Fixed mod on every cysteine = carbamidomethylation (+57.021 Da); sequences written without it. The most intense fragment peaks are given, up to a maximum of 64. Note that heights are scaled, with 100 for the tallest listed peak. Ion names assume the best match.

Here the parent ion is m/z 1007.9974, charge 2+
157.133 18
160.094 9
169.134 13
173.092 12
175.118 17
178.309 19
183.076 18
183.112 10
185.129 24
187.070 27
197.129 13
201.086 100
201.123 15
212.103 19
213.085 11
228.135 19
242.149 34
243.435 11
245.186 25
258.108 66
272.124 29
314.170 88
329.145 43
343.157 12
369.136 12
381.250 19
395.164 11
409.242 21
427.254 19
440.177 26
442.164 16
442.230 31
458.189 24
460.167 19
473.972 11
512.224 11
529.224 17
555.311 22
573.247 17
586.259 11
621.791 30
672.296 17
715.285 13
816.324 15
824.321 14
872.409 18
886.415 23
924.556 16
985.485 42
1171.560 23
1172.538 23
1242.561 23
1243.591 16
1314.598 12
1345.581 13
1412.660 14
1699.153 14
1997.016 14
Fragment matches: 173.09 = a2+, 183.08 = b2-H2O+, 201.09 = b2+, 245.19 = y2+, 258.11 = GEA internal, 272.12 = DVG internal, 314.17 = b3+, 329.15 = GEAA internal, 409.24 = b4-H2O+, 427.25 = b4+, 460.17 = QSED internal, 555.31 = b5+, 886.42 = b8+, 985.49 = b9+
Ranked matches:
1. EAIIQSEDVGEAAEGAEALI, 0.90
Calculated monoisotopic mass: 2013.9742 Da
Share of listed intensity explained: 41%
Cleavages seen: 7 of 19
Measured neutral mass: 2013.980 Da
Specificity: one end was not made by the enzyme

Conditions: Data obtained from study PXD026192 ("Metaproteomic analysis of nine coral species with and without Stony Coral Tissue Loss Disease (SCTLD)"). Experimental condition: organism: Dichocoenia stokesii; material: coral nubbin (tissue with skeleton). The sample was digested using trypsin. The instrument in this experiment was Orbitrap Fusion Lumos.